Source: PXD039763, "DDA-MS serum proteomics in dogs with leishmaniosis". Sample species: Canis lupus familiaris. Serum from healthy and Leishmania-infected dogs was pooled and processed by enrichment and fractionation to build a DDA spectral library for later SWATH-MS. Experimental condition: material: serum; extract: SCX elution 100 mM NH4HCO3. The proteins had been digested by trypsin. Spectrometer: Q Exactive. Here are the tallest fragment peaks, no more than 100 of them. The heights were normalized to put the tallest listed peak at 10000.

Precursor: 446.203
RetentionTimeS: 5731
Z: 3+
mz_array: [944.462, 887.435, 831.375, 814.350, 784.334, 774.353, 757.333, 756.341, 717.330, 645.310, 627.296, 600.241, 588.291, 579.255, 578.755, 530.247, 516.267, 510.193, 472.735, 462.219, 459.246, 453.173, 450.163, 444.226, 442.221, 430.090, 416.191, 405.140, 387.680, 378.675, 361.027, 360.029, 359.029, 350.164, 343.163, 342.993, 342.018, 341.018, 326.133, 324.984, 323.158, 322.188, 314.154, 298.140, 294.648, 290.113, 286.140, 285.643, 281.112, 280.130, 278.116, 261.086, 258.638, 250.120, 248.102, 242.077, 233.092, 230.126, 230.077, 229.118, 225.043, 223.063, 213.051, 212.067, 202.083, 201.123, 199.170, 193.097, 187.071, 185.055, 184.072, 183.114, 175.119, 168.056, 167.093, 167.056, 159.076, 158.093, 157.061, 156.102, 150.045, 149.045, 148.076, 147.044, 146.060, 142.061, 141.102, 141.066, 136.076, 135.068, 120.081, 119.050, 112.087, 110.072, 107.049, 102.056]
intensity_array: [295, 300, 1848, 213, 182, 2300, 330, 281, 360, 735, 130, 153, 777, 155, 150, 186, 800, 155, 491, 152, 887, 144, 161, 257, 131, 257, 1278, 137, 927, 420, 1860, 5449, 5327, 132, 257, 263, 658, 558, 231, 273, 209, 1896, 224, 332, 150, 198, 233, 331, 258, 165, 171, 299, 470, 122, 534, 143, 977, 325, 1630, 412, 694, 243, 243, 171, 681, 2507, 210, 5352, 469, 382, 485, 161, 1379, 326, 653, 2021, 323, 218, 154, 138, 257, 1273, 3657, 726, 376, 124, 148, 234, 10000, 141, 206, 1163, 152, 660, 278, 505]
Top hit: NYDIQYFSMR
Conf.: tentative, 60%
Next best: another sequence or form, tentative, 40%
Assignments: 112.087 immonium R-17; 120.081 immonium F; 136.076 immonium Y; 158.093 y1-17; 175.119 y1; 250.120 a2; 261.086 b2-17; 278.116 b2; 343.163 y5-18(2+); 416.191 y6(2+); 472.735 y7(2+); 530.247 y8(2+); 814.350 y6-17; 831.375 y6; 944.462 y7